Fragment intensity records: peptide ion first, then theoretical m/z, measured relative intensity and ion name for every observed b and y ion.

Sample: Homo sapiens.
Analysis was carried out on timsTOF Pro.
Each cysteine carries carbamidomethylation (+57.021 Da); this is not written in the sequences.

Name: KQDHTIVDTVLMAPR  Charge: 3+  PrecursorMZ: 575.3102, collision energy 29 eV
587.333[100] y5+
569.299[88] b10++
294.170[79] y5++
474.249[75] y4+
610.294[69] b5+
469.241[65] b8++
305.651[65] b5++
723.378[63] b6+
519.764[59] b9++
775.406[50] b14++
1001.545[50] y9+
937.474[50] b8+
343.209[49] y3+
686.402[44] y6+
1038.521[43] b9+
1137.590[41] b10+
902.476[38] y8+
822.447[34] b7+
509.247[25] b4+
787.449[17] y7+

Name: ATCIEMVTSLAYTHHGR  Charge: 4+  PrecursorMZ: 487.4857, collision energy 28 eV
421.207[100] y7++
369.199[99] y3+
446.207[93] b4+
841.406[85] y7+
333.123[71] b3+
621.323[71] y11++
751.364[60] y13++
506.258[59] y4+
770.369[59] y6+
571.789[55] y10++
575.249[51] b5+
954.490[45] y8+
477.749[41] y8++
607.306[37] y5+
706.290[36] b6+
1041.522[35] y9+
805.358[27] b7+

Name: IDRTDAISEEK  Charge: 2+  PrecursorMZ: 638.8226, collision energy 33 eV
276.155[100] y2+
1001.490[99] b9+
405.198[90] y3+
672.331[74] b6+
1130.532[65] b10+
492.230[64] y4+
785.415[61] b7+
676.351[44] y6+
1048.527[44] y9+
872.447[39] b8+
601.294[38] b5+

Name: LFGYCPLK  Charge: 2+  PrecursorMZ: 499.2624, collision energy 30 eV
737.365[100] y6+
357.250[78] y3+
680.344[52] y5+
261.160[38] b2+
260.197[29] y2+
884.433[23] y7+

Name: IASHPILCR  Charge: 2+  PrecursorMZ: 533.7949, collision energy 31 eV
658.370[100] y5+
409.219[18] b4+
448.234[16] y3+
953.499[14] y8+
795.429[13] y6+
506.272[11] b5+
882.461[10] y7+
732.440[4] b7+

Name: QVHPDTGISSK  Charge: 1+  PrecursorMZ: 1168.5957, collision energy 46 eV
848.426[100] b8+
365.193[97] b3+
577.273[87] b5+
935.458[79] b9+
804.410[78] y8+

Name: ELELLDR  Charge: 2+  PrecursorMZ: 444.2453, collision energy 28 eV
516.314[100] y4+
645.357[71] y5+
403.230[64] y3+
713.372[25] b6+
758.441[20] y6+

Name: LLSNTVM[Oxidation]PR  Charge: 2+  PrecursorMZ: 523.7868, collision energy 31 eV
619.323[100] y5+
518.276[58] y4+
820.398[57] y7+
733.366[51] y6+
419.207[48] y3+
933.482[45] y8+

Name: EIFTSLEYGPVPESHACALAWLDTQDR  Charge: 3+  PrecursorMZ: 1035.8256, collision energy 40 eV
935.431[100] y16++
1062.002[81] y19++
1143.534[81] y20++
1051.499[76] b19++
1033.492[75] y18++
820.409[74] b7+
1180.057[74] b21++
519.252[73] y4+
1264.597[73] y22++
1208.055[71] y21++
747.363[70] y6+
491.250[69] b4+
1117.564[67] y9+
933.442[66] y7+
1004.480[66] y8+
390.202[64] b3+
1236.615[61] b11+
983.472[53] b8+
578.282[51] b5+
290.146[47] y2+
1236.599[44] b22++
1308.113[41] y23++
634.279[37] y5+
1358.637[30] y24++
691.366[28] b6+
1040.494[7] b9+

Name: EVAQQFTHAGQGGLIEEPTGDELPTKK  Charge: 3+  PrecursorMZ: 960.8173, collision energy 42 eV
970.502[100] y19++
1148.030[85] b22++
428.214[78] b4+
728.880[58] y13++
473.308[51] y4+
556.273[50] b5+
1227.119[44] y23++
300.155[39] b3+
1214.626[36] y11+
1343.669[34] y12+
1085.584[32] y10+
1197.565[29] b11+

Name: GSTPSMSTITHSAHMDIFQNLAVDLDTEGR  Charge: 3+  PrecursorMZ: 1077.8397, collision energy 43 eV
904.437[100] y8+
561.234[85] b6+
1072.480[83] b20++
877.895[82] b17++
821.353[82] b16++
1258.573[77] b13+
1292.627[77] y23++
1135.037[76] y20++
951.430[75] b18++
1185.561[64] y21++
577.258[63] y5+
963.445[62] b10+
1129.022[61] b21++
987.473[57] y17++
1202.601[55] y11+
805.369[45] y7+
690.342[41] y6+
1336.143[38] y24++
975.474[17] y9+

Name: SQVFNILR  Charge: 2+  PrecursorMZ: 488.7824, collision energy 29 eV
662.398[100] y5+
889.525[72] y7+
216.098[57] b2+
515.330[49] y4+
761.467[42] y6+

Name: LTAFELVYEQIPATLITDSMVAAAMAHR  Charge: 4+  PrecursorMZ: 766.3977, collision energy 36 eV
514.255[100] y4+
743.879[82] y14++
794.403[80] y15++
727.367[62] y7+
286.176[61] b3+
878.448[56] y17++
934.990[50] y18++
656.330[50] y6+
774.440[41] b7+
937.503[41] b8+
1159.535[34] y11+
562.287[31] b5+
1044.508[12] y10+